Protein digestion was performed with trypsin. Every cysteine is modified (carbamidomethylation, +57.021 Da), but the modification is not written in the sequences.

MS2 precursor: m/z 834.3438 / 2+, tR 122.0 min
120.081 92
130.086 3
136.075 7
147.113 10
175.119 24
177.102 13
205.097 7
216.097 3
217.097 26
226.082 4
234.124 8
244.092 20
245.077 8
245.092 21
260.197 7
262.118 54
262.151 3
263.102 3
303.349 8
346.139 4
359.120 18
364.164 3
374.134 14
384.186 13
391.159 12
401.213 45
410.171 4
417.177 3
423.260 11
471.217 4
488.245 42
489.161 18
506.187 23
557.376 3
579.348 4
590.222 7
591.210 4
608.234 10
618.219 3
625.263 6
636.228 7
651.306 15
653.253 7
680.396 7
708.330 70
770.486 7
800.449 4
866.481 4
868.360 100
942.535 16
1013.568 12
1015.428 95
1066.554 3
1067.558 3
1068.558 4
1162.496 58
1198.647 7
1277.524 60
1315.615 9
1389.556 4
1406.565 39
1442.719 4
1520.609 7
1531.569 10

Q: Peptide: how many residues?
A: 13 residues.

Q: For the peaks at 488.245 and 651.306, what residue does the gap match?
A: The match is tyrosine (Y): gap 163.061, residue mass 163.063.

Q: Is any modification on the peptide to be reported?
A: No.

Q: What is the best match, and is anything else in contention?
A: FNEDFFCGYSPER
ID confidence: near certain
Runners-up: none

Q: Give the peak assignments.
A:
120.081	imm. F
136.075	imm. Y
175.119	y1
216.097	int NE-CO
226.082	int NE-H2O
234.124	a2
244.092	int NE
245.077	int ED
245.092	b2-NH3
262.118	b2
263.102	int DF
359.120	int NED
374.134	b3-NH3
384.186	y3-NH3
391.159	b3
401.213	y3
410.171	int DFF
471.217	y4-NH3
488.245	y4
489.161	b4-NH3
506.187	b4
625.263	a5
636.228	b5-NH3
651.306	y5
653.253	b5
708.330	y6
868.360	y7
1015.428	y8
1162.496	y9
1277.524	y10
1406.565	y11
1520.609	y12
Likely also present: GFM[Oxidation]SCAEWTGVYIK, charge 2, m/z 832.88; its peaks: y1 147.113, b2 205.097, y2 260.197, y3 423.260, y5 579.348, y6 680.396, y7 866.481, y9 1066.554